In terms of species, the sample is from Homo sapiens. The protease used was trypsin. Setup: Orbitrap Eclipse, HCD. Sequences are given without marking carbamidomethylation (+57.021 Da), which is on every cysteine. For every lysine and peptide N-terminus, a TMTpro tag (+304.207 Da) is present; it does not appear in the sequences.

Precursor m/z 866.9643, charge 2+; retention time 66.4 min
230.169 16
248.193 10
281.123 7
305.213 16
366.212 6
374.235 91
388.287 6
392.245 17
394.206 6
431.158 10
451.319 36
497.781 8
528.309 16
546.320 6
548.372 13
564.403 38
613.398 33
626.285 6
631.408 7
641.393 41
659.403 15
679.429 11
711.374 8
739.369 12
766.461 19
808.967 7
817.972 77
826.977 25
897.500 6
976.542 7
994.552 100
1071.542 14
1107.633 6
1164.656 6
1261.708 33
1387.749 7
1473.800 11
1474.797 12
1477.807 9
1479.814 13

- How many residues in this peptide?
  It contains 10 residues.

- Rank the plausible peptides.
  S[+79.9663]PGLPMSDLK
Chance of being right: 99%

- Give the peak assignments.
  305.213,cleaved tag
431.158,int. PMSD
451.319,y_1
497.781,y_6++
528.309,b_3-H3PO4
564.403,y_2
626.285,b_3
641.393,b_4-H3PO4
679.429,y_3
711.374,a_4
739.369,b_4
766.461,y_4
817.972,prec-H3PO4++
897.500,y_5
976.542,y_6-H2O
994.552,y_6
1071.542,b_8-H3PO4
1107.633,y_7
1164.656,y_8
1261.708,y_9

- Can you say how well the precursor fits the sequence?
  That is an error of +0.7 ppm, since the calculated m/z is 866.9637.